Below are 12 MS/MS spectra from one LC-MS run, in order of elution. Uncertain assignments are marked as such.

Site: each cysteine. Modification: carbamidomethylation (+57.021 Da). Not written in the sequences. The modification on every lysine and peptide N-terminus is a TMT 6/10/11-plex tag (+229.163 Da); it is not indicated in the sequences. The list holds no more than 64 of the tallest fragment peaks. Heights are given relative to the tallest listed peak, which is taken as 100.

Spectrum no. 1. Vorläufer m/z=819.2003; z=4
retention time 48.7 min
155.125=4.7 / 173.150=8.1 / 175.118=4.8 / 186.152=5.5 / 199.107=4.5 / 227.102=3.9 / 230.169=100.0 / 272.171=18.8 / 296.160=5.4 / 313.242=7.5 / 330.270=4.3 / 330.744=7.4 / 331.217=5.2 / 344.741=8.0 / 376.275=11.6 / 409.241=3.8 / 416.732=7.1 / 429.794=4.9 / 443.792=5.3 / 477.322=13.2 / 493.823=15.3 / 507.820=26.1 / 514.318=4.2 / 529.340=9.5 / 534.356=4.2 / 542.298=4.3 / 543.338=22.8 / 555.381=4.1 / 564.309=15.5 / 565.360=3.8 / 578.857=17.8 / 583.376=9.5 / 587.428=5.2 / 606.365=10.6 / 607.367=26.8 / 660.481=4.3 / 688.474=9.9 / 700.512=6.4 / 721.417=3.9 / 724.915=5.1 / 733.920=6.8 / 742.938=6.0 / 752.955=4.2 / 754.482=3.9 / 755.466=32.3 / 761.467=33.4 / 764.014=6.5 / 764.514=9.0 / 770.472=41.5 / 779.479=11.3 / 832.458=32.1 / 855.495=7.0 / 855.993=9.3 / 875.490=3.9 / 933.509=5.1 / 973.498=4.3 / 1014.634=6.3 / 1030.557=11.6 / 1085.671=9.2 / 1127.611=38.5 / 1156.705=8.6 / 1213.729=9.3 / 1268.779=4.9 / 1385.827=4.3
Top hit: TKPTQAAGPSS[Phospho]PQKPPTPEETK
ID confidence: 80%
Could also be: TKPTQAAGPS[Phospho]SPQKPPTPEETK - 15%
The site of the modification is ambiguous.
Interpreted peaks for the first candidate: 230.169 is intact tag; 1127.611 is y8+; 832.458 is y5+; 607.367 is b8++; 507.820 is b5++; 543.338 is b6++; 578.857 is b7++; 564.309 is y8++; 477.322 is y2+; 376.275 is y1+; 1030.557 is y7+; 606.365 is y3+; 688.474 is b2+; 583.376 is internal PQK; 1213.729 is b8+; 855.993 is y11++ iso1; 1085.671 is b6+; 1156.705 is b7+; 344.741 is b2++; 416.732 is y5++; 855.495 is y11++; 733.920 is b11-H3PO4++; 1014.634 is b5+; 742.938 is y9++; 296.160 is internal PPT; 443.792 is b4++; 331.217 is b1+; 933.509 is y6+; 199.107 is internal PT; 660.481 is a2+; 973.498 is y13-H2O++; 227.102 is internal PE

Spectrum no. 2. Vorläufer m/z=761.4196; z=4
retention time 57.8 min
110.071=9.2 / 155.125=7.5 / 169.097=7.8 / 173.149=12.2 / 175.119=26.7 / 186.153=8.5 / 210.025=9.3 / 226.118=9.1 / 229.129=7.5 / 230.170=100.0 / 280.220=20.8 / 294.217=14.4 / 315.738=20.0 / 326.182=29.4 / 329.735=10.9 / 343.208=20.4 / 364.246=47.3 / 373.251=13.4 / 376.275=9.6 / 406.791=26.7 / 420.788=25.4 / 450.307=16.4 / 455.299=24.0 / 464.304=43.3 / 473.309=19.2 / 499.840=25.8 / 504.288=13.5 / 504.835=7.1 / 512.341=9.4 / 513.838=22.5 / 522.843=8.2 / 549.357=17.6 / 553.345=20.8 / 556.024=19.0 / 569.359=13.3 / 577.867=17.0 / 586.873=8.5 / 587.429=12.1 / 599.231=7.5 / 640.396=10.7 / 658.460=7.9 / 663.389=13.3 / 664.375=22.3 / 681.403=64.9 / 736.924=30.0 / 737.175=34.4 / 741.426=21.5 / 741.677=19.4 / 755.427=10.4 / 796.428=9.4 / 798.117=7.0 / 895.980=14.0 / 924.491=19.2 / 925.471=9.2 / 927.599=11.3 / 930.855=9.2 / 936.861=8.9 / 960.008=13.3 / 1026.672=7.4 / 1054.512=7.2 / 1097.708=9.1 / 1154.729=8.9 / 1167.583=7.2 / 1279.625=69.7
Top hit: KAS[Phospho]LSVAGPGKPQEEDQPLPAR
ID confidence: 85%
Could also be: KASLS[Phospho]VAGPGKPQEEDQPLPAR - 15%
The site of the modification is ambiguous.
Theoretical neutral mass: 3041.6519 Da | Precursor error: -0.9 ppm
Interpreted peaks for the first candidate: 230.170 is intact tag; 1279.625 is y11+; 681.403 is y6+; 364.246 is b3-H3PO4++; 464.304 is b5-H3PO4++; 737.175 is precursor-H3PO4++++ iso1; 736.924 is precursor-H3PO4++++; 326.182 is y3-NH3+; 175.119 is y1+; 420.788 is b4-H3PO4++; 513.838 is b6-H3PO4++; 664.375 is y6-NH3+; 553.345 is y5+; 343.208 is y3+; 924.491 is y15++; 549.357 is b7-H3PO4++; 577.867 is b8-H3PO4++; 294.217 is b1++; 895.980 is y14++; 504.288 is b5-H2O++; 960.008 is y16++; 569.359 is internal GPGK; 587.429 is b1+; 927.599 is b5-H3PO4+; 329.735 is b2++; 640.396 is internal GKPQ; 796.428 is y7+; 512.341 is internal PGK; 925.471 is y8+; 226.118 is internal PQ; 1097.708 is b7-H3PO4+; 1154.729 is b8-H3PO4+; 658.460 is b2+; 169.097 is internal PA; 599.231 is internal PQEED; 229.129 is y2-NH3+; 1026.672 is b6-H3PO4+; 1054.512 is y9+

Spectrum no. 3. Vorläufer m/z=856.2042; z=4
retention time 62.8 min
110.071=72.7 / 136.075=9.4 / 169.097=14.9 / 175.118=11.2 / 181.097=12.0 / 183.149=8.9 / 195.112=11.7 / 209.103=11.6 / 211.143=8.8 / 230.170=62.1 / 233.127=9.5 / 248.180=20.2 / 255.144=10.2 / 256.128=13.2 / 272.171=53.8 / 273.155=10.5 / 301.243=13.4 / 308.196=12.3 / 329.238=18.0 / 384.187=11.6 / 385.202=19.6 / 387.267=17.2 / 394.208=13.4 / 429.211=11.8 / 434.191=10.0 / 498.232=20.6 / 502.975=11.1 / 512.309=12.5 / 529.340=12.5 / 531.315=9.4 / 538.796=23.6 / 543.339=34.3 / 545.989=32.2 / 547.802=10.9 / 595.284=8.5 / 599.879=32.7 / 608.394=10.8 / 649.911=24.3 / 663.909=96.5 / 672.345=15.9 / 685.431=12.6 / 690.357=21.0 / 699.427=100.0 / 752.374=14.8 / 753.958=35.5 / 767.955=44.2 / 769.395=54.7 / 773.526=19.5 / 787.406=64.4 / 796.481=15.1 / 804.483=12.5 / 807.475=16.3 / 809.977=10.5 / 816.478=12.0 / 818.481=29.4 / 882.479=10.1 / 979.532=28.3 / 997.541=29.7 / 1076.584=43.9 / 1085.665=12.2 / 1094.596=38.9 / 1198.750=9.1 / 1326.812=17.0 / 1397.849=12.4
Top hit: VSKPSQLQAHTPASQQT[Phospho]PPLPPYASPR
ID confidence: 70%
Could also be: VSKPSQLQAHTPASQQTPPLPPYAS[Phospho]PR - 15%; VSKPSQLQAHTPAS[Phospho]QQTPPLPPYASPR - 10%
The site of the modification is ambiguous.
Interpreted peaks for the first candidate: 699.427 is b9++; 663.909 is b8++; 110.071 is imm(H); 787.406 is y7+; 230.170 is intact tag; 769.395 is y7-H2O+; 272.171 is y2+; 767.955 is b10++; 1076.584 is y10-H2O+; 1094.596 is y10+; 543.339 is b6++; 599.879 is b7++; 545.989 is b11+++; 997.541 is y9+; 818.481 is b11++; 979.532 is y9-H2O+; 538.796 is y10-H2O++; 690.357 is y6+; 385.202 is y7-H2O++; 773.526 is b3+; 329.238 is b1+; 387.267 is b3++; 1326.812 is b8+; 672.345 is y6-H2O+; 169.097 is internal PA; 394.208 is y7++; 301.243 is a1+; 256.128 is internal PAS; 512.309 is b10+++; 1397.849 is b9+; 308.196 is internal PPL; 1085.665 is b6+; 429.211 is internal PPYA; 195.112 is internal PP; 384.187 is internal PASQ; 209.103 is internal AH; 175.118 is y1+; 547.802 is y10++; 255.144 is y2-NH3+; 882.479 is y8-H2O+; 136.075 is imm(Y); 1198.750 is b7+; 183.149 is internal PL-CO; 211.143 is internal PL

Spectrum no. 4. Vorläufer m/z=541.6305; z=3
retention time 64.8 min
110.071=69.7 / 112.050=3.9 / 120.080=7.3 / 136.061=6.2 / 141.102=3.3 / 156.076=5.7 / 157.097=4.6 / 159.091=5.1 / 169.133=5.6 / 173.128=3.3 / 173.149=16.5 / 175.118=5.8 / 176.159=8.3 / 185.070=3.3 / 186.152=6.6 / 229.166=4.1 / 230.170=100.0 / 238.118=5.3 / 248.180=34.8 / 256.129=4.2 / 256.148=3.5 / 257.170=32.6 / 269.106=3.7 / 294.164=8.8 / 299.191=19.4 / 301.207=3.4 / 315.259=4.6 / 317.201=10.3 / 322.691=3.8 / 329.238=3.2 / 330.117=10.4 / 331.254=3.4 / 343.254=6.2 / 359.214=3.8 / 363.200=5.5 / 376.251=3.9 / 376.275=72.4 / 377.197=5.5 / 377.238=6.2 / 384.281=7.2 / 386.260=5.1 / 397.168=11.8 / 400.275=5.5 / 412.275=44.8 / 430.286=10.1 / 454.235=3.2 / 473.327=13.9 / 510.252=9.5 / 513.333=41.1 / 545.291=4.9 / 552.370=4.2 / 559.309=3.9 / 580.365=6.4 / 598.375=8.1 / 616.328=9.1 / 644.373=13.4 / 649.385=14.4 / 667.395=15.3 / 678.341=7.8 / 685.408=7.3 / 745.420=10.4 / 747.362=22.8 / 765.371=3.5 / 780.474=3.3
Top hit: S[Phospho]LPASITMHK
ID confidence: 99%
Theoretical neutral mass: 1621.8669 Da | Precursor error: +1.7 ppm | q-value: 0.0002
Interpreted peaks: 230.170 is intact tag; 376.275 is y1+; 110.071 is imm(H); 412.275 is b2-H3PO4+; 513.333 is y2+; 257.170 is y2++; 747.362 is b5-H2O+; 667.395 is b5-H3PO4+; 644.373 is y3+; 397.168 is b1+; 745.420 is y4+; 510.252 is b2+; 678.341 is b4+; 580.365 is b4-H3PO4+; 238.118 is internal PAS-H2O; 256.129 is internal PAS; 322.691 is y3++; 269.106 is internal MH; 765.371 is b5+; 780.474 is b6-H3PO4+

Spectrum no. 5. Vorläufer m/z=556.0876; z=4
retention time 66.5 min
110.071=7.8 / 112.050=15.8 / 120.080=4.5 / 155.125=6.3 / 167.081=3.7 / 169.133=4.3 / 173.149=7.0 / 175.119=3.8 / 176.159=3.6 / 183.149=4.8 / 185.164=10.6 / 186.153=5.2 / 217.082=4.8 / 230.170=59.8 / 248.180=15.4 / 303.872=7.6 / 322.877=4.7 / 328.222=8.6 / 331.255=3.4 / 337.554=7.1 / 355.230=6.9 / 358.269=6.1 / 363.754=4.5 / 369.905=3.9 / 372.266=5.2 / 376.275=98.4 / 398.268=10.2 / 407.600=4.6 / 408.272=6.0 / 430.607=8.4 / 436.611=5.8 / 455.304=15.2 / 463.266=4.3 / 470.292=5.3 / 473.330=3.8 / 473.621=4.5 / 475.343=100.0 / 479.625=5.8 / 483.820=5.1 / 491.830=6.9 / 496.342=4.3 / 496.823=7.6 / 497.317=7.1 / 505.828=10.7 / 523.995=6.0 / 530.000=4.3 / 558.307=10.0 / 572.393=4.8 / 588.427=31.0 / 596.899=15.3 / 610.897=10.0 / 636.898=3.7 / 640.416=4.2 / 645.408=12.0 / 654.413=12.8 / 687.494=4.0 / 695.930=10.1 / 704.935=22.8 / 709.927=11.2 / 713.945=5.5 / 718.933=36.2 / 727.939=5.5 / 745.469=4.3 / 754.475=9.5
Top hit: RKPS[Phospho]TPLSEVIVK
ID confidence: 85%
Could also be: RKPST[Phospho]PLSEVIVK - 15%
The site of the modification is ambiguous.
Theoretical neutral mass: 2220.3215 Da | Precursor error: -0.1 ppm
Interpreted peaks for the first candidate: 475.343 is y2+; 376.275 is y1+; 230.170 is intact tag; 718.933 is b9-H3PO4++; 588.427 is y3+; 455.304 is b4-H3PO4++; 654.413 is b8-H3PO4++; 505.828 is b5-H3PO4++; 610.897 is b7-H3PO4++; 372.266 is b2++; 217.082 is internal SE; 363.754 is b2-NH3++; 687.494 is y4+

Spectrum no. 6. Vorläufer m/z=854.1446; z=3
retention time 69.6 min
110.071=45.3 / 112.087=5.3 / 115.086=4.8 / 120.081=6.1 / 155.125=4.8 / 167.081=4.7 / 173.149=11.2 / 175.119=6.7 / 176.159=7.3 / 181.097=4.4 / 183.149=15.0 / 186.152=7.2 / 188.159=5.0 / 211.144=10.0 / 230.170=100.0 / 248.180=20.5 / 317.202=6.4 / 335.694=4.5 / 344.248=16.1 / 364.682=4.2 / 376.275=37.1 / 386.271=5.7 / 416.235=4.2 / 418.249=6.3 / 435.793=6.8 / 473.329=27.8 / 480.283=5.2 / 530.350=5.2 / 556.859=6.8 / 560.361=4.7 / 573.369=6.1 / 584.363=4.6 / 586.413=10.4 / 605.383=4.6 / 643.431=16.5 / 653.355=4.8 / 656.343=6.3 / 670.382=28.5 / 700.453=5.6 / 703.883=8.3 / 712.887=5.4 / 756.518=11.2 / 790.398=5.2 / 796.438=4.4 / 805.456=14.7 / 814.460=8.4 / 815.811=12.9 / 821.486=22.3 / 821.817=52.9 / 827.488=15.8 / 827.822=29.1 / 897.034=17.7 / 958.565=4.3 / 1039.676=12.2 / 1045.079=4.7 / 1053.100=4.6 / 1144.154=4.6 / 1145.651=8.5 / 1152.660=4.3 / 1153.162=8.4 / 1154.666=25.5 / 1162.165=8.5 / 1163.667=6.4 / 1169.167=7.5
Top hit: RSQS[Phospho]PINCIRPSVLGPLK
ID confidence: 80%
Could also be: RS[Phospho]QSPINCIRPSVLGPLK - 10%
The site of the modification is ambiguous.
Interpreted peaks for the first candidate: 230.170 is intact tag; 821.817 is precursor-H3PO4+++ iso1; 376.275 is y1+; 670.382 is b4-H3PO4+; 821.486 is precursor-H3PO4+++; 897.034 is y14++; 643.431 is y4+; 1039.676 is y8+; 756.518 is y5+; 586.413 is y3+; 573.369 is a3+; 386.271 is b1+; 112.087 is imm(R-NH3); 335.694 is b4-H3PO4++

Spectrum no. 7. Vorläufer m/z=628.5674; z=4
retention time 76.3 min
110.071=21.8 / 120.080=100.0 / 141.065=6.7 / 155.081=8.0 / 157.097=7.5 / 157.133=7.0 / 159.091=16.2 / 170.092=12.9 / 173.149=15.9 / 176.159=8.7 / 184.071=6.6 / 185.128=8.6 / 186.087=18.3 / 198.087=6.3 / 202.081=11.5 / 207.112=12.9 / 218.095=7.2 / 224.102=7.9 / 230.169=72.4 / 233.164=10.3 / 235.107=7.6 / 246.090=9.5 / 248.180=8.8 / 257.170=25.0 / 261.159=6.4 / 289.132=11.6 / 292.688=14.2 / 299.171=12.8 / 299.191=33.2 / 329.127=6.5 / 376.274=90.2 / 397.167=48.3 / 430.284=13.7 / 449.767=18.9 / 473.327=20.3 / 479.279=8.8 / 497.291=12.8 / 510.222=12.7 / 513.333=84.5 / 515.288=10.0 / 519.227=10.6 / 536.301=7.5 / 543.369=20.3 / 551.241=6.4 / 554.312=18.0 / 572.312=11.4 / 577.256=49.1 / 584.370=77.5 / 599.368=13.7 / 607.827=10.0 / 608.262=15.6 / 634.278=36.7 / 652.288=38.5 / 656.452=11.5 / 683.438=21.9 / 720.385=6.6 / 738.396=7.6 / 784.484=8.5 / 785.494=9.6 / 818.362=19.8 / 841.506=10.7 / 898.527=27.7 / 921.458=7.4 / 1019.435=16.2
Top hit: S[Phospho]PTGPSNSFLANMGGTVAHK
ID confidence: 99%
Theoretical neutral mass: 2510.2395 Da | Precursor error: +0.4 ppm | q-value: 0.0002
Interpreted peaks: 120.080 is imm(F); 376.274 is y1+; 513.333 is y2+; 584.370 is y3+; 230.169 is intact tag; 577.256 is b3-H2O+; 397.167 is b1+; 652.288 is b4+; 634.278 is b4-H2O+; 898.527 is y7+; 257.170 is y2++; 683.438 is y4+; 110.071 is imm(H); 818.362 is b6-H2O+; 449.767 is y7++; 186.087 is internal AN; 554.312 is b4-H3PO4+; 1019.435 is b8-H2O+; 292.688 is y3++; 207.112 is internal SF-CO; 299.171 is internal LAN; 497.291 is b3-H3PO4+; 202.081 is internal SN; 572.312 is y9++; 841.506 is y6+; 233.164 is internal FL-CO; 607.827 is y10++; 515.288 is y8++; 246.090 is internal NM; 185.128 is internal LA; 784.484 is y5+; 155.081 is internal GP; 738.396 is b6-H3PO4+; 235.107 is internal SF; 218.095 is internal NM-CO; 157.133 is internal LA-CO; 184.071 is internal SN-H2O; 261.159 is internal FL

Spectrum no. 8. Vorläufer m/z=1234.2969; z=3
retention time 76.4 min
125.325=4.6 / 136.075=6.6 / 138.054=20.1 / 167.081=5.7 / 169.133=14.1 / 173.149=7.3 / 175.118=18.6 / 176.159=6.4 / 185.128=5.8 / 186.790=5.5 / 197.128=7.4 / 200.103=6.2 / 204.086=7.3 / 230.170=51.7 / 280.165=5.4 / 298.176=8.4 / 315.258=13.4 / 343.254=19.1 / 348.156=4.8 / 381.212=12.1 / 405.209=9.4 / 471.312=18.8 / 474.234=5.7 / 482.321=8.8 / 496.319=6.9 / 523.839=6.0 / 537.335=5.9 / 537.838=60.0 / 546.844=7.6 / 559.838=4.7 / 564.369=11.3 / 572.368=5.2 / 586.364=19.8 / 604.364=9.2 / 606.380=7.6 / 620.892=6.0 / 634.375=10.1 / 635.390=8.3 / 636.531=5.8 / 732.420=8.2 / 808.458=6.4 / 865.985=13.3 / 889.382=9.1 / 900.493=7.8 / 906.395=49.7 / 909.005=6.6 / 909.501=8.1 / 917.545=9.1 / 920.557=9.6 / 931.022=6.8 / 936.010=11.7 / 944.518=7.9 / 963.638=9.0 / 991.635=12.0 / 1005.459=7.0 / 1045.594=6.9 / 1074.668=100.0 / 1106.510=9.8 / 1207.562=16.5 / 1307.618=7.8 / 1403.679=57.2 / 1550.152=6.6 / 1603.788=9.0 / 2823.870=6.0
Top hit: LQYKT[Phospho]PPPSYNSALAQPVTTVPSMGETER
ID confidence: 99%
Theoretical neutral mass: 3699.8625 Da | Precursor error: +1.7 ppm | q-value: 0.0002
Interpreted peaks: 1074.668 is b5-H3PO4+; 537.838 is b5-H3PO4++; 1403.679 is y13+; 230.170 is intact tag; 906.395 is y8+; 586.364 is b6-H3PO4++; 343.254 is b1+; 471.312 is b2+; 175.118 is y1+; 1207.562 is y11+; 169.133 is internal PV-CO; 315.258 is a1+; 991.635 is b4+; 634.375 is b3+; 1106.510 is y10+; 405.209 is y3+; 963.638 is a4+; 298.176 is internal PVT; 909.501 is b12-H3PO4++ iso1; 944.518 is b13-H3PO4++; 606.380 is a3+; 197.128 is internal PV; 1005.459 is y9+; 496.319 is b4++; 909.005 is b12-H3PO4++; 136.075 is imm(Y); 808.458 is b10-H3PO4++; 200.103 is internal AQ; 185.128 is internal AL; 280.165 is internal PVT-H2O; 348.156 is internal PSY

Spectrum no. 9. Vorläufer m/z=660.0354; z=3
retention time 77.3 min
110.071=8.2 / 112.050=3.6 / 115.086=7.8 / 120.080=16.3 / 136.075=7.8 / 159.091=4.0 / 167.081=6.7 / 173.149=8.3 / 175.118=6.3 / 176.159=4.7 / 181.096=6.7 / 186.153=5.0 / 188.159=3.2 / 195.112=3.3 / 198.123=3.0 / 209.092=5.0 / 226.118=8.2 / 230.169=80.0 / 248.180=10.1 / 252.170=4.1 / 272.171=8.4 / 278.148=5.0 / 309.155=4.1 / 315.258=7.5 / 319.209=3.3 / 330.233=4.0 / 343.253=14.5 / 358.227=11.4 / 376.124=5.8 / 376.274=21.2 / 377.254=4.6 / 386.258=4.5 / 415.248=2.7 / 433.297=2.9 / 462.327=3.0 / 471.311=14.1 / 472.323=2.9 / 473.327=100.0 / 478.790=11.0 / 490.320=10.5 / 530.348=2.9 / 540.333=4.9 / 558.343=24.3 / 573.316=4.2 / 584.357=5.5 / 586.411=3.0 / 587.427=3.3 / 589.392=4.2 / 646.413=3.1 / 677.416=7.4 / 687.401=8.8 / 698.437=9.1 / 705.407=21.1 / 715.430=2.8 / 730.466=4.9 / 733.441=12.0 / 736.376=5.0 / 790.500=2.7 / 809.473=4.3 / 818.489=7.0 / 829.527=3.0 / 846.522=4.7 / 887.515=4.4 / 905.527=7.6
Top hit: QLSFISPPT[Phospho]PQPK
ID confidence: 80%
Could also be: QLSFIS[Phospho]PPTPQPK - 5%
The site of the modification is ambiguous.
Interpreted peaks for the first candidate: 473.327 is y2+; 230.169 is intact tag; 558.343 is b3+; 376.274 is y1+; 705.407 is b4+; 120.080 is imm(F); 471.311 is b2+; 358.227 is b1+; 698.437 is y4+; 687.401 is b4-H2O+; 226.118 is internal PQ; 905.527 is b6+; 677.416 is a4+; 818.489 is b5+; 376.124 is internal PPT[Phospho]; 584.357 is y3-NH3+; 540.333 is b3-H2O+; 887.515 is b6-H2O+; 330.233 is a1+; 195.112 is internal PP; 198.123 is internal PQ-CO; 530.348 is a3+; 790.500 is a5+

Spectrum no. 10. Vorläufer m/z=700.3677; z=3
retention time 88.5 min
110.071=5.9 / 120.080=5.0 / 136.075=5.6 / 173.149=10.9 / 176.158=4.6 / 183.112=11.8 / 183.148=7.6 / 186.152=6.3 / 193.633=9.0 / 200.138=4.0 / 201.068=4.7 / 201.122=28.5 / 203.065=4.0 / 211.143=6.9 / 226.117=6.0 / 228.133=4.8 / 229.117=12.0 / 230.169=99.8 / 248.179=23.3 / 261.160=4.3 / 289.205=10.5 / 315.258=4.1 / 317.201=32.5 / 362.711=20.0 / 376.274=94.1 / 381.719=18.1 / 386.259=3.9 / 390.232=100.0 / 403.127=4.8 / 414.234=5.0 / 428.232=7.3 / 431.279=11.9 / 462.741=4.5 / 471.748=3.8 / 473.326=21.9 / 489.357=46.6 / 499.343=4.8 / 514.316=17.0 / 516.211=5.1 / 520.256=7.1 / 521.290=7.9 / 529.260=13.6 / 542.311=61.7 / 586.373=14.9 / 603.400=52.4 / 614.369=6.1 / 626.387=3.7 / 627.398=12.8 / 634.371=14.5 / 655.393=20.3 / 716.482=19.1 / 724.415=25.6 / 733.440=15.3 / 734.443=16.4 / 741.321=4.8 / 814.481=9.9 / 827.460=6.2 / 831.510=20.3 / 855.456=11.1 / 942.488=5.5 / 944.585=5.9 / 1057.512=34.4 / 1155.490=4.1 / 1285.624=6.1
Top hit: SPQIS[Phospho]MSDIDLNLK
ID confidence: 99%
Theoretical neutral mass: 2098.0787 Da | Precursor error: +1.2 ppm | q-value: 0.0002
Interpreted peaks: 230.169 is intact tag; 376.274 is y1+; 542.311 is b3+; 603.400 is y3+; 489.357 is y2+; 1057.512 is b8-H3PO4+; 317.201 is b1+; 201.122 is internal DI-CO; 724.415 is b5-H3PO4+; 831.510 is y5+; 655.393 is b4+; 716.482 is y4+; 514.316 is a3+; 586.373 is y3-NH3+; 627.398 is a4+; 229.117 is internal DI; 855.456 is b6-H3PO4+; 289.205 is a1+; 814.481 is y5-NH3+; 1285.624 is b10-H3PO4+; 226.117 is internal PQ; 944.585 is y6+; 942.488 is b7-H3PO4+; 228.133 is internal LN; 1155.490 is b8+; 203.065 is internal SD; 200.138 is internal LN-CO; 386.259 is a2+

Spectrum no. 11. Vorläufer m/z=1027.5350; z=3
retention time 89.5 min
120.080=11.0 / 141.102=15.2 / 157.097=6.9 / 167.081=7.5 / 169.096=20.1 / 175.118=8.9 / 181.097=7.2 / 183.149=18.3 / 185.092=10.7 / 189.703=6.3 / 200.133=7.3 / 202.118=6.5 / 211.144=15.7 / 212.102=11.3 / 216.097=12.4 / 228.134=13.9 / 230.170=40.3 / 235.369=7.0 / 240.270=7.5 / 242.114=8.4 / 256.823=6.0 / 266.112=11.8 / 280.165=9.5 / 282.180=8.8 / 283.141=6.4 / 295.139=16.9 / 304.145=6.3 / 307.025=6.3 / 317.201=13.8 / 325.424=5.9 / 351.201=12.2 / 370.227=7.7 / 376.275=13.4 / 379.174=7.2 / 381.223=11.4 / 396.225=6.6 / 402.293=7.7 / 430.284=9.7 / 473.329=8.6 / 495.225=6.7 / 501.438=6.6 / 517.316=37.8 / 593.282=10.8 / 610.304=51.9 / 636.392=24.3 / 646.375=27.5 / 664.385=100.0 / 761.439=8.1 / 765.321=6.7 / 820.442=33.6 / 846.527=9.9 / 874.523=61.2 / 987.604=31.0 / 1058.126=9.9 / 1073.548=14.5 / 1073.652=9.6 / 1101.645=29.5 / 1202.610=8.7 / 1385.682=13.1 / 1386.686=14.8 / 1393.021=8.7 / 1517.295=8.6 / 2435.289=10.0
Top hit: SLSFPILNPALSQPSQPSS[Phospho]PLPGSHGR
ID confidence: 80%
Could also be: SLSFPILNPALSQPSQPS[Phospho]SPLPGSHGR - 15%
The site of the modification is ambiguous.
Interpreted peaks for the first candidate: 664.385 is b4+; 874.523 is b6+; 610.304 is y6+; 230.170 is intact tag; 517.316 is b3+; 820.442 is y8+; 987.604 is b7+; 1101.645 is b8+; 646.375 is b4-H2O+; 636.392 is a4+; 169.096 is internal PA; 183.149 is internal PI-CO; 211.144 is internal PI; 141.102 is internal PA-CO; 1386.686 is y14-H3PO4+ iso1; 1073.548 is y11-H3PO4+; 228.134 is internal LN; 317.201 is b1+; 1385.682 is y14-H3PO4+; 216.097 is internal SQ; 212.102 is internal NP; 120.080 is imm(F); 593.282 is y6-NH3+; 185.092 is internal PS; 846.527 is a6+; 430.284 is b2+; 1073.652 is a8+; 175.118 is y1+; 282.180 is internal PAL; 242.114 is internal PGS; 761.439 is b5+; 402.293 is a2+; 167.081 is internal PS-H2O; 379.174 is internal PGSH; 157.097 is internal PS-CO; 396.225 is internal LNPA; 283.141 is internal NPA

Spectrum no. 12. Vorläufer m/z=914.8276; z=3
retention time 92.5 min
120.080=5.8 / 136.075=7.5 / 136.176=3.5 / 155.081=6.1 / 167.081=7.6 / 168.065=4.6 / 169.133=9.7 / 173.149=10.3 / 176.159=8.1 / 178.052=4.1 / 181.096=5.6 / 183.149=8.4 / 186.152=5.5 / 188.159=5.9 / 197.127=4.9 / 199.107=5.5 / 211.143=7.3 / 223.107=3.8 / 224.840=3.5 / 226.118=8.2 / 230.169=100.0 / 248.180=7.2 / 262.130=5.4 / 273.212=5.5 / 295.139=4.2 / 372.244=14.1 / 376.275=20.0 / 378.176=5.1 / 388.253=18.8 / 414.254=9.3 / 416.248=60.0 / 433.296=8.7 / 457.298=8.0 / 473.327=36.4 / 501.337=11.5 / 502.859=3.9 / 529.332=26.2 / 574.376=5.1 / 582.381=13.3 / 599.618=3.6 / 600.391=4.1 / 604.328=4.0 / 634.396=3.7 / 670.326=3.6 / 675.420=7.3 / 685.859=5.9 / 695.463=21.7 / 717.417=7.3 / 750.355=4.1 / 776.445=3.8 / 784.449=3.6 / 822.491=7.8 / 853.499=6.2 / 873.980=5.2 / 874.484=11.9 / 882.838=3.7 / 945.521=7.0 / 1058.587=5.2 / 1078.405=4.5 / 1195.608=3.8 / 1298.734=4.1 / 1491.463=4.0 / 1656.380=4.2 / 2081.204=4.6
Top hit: WIPGAADDS[Phospho]KLEVFTTPK
ID confidence: 90%
Theoretical neutral mass: 2741.4650 Da | Precursor error: -1.5 ppm | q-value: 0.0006
Interpreted peaks: 230.169 is intact tag; 416.248 is b1+; 473.327 is y2+; 529.332 is b2+; 376.275 is y1+; 388.253 is a1+; 582.381 is internal KLE-H2O; 501.337 is a2+; 226.118 is internal PGA; 822.491 is y5+; 675.420 is y4+; 120.080 is imm(F); 1058.587 is y16-H3PO4++; 574.376 is y3+; 600.391 is internal KLE

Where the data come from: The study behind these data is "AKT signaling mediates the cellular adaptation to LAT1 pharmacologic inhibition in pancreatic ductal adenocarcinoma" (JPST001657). Sample from Homo sapiens. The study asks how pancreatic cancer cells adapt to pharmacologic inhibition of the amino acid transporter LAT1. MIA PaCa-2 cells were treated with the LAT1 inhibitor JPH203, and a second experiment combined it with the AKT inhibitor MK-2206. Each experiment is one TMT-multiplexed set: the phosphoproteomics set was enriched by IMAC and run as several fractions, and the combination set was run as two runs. Proteins were subjected to digestion with trypsin. The instrument used was Q Exactive.